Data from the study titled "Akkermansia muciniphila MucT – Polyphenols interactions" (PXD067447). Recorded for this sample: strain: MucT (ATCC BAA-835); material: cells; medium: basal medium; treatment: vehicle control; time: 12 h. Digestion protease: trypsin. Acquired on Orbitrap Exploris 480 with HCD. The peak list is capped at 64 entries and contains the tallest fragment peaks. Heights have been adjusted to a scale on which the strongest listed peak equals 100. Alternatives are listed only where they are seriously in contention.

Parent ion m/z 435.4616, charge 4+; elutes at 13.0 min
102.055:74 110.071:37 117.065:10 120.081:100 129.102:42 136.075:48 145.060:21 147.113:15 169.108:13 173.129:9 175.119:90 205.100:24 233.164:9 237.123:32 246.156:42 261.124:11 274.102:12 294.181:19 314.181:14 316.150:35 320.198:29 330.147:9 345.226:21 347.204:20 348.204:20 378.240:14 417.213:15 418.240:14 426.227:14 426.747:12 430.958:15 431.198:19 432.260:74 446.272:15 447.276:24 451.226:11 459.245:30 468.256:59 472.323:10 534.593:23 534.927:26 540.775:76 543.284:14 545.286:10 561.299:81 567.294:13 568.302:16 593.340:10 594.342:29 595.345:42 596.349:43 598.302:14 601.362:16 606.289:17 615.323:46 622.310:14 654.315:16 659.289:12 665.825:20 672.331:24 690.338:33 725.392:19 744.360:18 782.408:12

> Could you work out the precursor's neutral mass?
The neutral mass is 1737.817 Da, from (m/z − 1.00728) × 4.

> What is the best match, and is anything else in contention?
HRDSYYSRLEQER (prob. 0.99)

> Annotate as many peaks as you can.
| m/z | ion |
|---|---|
| 175.119 | y1 |
| 459.245 | y7(2+) |
| 540.775 | y8(2+) |
| 622.310 | y9(2+) |
| 665.825 | y10(2+) |
| 534.593 | y12(3+) |
| 205.100 | b3(2+) |
| 659.289 | b5 |
| 330.147 | b5(2+) |
| 654.315 | b10(2+) |
| 430.958 | parent-18(4+) |
| 431.198 | parent-17(4+) |
| 102.055 | imm. E |
| 110.071 | imm. H |
| 136.075 | imm. Y |
| 534.927 | y12(3+) iso1 |

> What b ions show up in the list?
b3, b5 and b10.